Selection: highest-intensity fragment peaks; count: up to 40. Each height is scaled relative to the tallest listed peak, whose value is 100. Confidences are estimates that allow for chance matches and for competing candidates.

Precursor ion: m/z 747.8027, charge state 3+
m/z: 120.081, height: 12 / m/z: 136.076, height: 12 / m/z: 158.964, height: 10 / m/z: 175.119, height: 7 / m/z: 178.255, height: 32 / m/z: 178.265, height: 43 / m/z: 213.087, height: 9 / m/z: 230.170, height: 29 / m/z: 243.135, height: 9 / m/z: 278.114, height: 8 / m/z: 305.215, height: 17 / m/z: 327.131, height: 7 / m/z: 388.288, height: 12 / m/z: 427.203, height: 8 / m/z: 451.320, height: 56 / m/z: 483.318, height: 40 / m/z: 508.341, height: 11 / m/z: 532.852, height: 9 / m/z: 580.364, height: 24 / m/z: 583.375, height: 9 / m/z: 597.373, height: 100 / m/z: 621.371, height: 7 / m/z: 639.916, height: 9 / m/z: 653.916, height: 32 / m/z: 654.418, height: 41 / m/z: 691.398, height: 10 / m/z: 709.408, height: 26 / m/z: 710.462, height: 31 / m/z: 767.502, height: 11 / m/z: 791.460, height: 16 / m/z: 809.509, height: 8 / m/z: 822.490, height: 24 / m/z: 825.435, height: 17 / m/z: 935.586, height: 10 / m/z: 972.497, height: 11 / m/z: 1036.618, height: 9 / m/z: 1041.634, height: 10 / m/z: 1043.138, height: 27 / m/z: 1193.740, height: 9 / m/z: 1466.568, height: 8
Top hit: [TMTpro]-K[TMTpro]LDVEIILEEK[TMTpro] (firm, 99%)
Mods: a TMTpro tag on the N-terminus, a TMTpro tag on K1 and a TMTpro tag on K11
Theoretical neutral mass: 2240.3813 Da
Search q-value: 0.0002
Source protein: mRNA cap guanine-N(7) methyltransferase (Rnmt, Q9D0L8)
Location: 70-80
Species: Mus musculus
Measured neutral mass: 2240.386 Da
What each peak is:
m/z: 120.081, height: 12, id: none / m/z: 136.076, height: 12, id: none / m/z: 158.964, height: 10, id: none / m/z: 175.119, height: 7, id: none / m/z: 178.255, height: 32, id: none / m/z: 178.265, height: 43, id: none / m/z: 213.087, height: 9, id: none / m/z: 230.170, height: 29, id: none / m/z: 243.135, height: 9, id: EI internal / m/z: 278.114, height: 8, id: none / m/z: 305.215, height: 17, id: tag ion / m/z: 327.131, height: 7, id: none / m/z: 388.288, height: 12, id: none / m/z: 427.203, height: 8, id: none / m/z: 451.320, height: 56, id: y1 / m/z: 483.318, height: 40, id: b3^2+ / m/z: 508.341, height: 11, id: none / m/z: 532.852, height: 9, id: b4^2+ / m/z: 580.364, height: 24, id: y2 / m/z: 583.375, height: 9, id: none / m/z: 597.373, height: 100, id: b5^2+ / m/z: 621.371, height: 7, id: none / m/z: 639.916, height: 9, id: none / m/z: 653.916, height: 32, id: b6^2+ / m/z: 654.418, height: 41, id: b6^2+ M+1 / m/z: 691.398, height: 10, id: y3-H2O / m/z: 709.408, height: 26, id: y3 / m/z: 710.462, height: 31, id: b7^2+ / m/z: 767.502, height: 11, id: none / m/z: 791.460, height: 16, id: none / m/z: 809.509, height: 8, id: none / m/z: 822.490, height: 24, id: y4 / m/z: 825.435, height: 17, id: none / m/z: 935.586, height: 10, id: none / m/z: 972.497, height: 11, id: none / m/z: 1036.618, height: 9, id: none / m/z: 1041.634, height: 10, id: none / m/z: 1043.138, height: 27, id: none / m/z: 1193.740, height: 9, id: b5 / m/z: 1466.568, height: 8, id: none

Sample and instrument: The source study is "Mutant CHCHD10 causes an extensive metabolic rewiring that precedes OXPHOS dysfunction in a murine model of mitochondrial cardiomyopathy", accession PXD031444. The analysed material came from Mus musculus. Recorded for this sample: material: heart. The sample was digested using trypsin. Acquired on Orbitrap Fusion Lumos with HCD.